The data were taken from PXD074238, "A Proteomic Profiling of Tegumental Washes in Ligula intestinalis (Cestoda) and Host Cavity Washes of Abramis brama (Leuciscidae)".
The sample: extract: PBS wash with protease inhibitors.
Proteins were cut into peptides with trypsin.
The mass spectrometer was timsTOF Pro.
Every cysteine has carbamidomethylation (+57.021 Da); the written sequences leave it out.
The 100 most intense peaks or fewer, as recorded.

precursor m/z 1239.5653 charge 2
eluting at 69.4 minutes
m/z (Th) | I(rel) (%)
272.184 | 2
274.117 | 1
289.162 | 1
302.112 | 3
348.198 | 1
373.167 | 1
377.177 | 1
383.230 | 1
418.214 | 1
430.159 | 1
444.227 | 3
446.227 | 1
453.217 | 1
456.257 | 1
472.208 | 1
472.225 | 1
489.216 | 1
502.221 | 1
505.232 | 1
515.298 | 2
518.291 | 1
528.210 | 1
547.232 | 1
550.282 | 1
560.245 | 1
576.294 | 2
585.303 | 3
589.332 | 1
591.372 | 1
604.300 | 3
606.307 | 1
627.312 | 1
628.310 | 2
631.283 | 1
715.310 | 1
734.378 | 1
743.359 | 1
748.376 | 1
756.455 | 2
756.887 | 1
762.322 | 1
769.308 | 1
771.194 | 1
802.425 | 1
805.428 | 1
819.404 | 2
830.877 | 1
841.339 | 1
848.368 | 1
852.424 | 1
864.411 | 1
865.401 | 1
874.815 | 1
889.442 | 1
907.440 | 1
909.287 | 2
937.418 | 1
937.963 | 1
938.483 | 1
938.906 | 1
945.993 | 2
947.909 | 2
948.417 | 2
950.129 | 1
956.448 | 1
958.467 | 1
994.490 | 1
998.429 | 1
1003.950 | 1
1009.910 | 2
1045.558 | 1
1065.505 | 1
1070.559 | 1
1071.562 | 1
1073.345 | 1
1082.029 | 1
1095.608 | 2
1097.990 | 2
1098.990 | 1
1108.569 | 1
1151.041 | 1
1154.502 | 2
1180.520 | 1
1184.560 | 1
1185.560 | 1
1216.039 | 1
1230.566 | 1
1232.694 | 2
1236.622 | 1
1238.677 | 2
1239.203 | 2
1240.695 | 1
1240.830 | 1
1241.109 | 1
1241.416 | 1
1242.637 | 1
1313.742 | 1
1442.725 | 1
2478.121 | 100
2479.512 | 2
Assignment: AVDWIFSHLDDLESMDVSEGGR
Match probability: 0.90
Close rivals: -
Elemental formula: C107H160N28O38S
Calculated mass: 2477.1169 Da
Intensity explained: 55%
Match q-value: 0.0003
Precursor neutral mass: 2477.116 Da
Assignments: {"2478.121": "parent", "604.300": "y6", "585.303": "b5", "1154.502": "y20(2+)", "819.404": "b7", "505.232": "y5", "289.162": "y3", "938.906": "y17-NH3(2+)", "1184.560": "b10", "1185.560": "b10+i", "1230.566": "parent-H2O(2+)", "472.225": "b4", "937.418": "y9", "1003.950": "y18(2+)", "956.448": "b8"}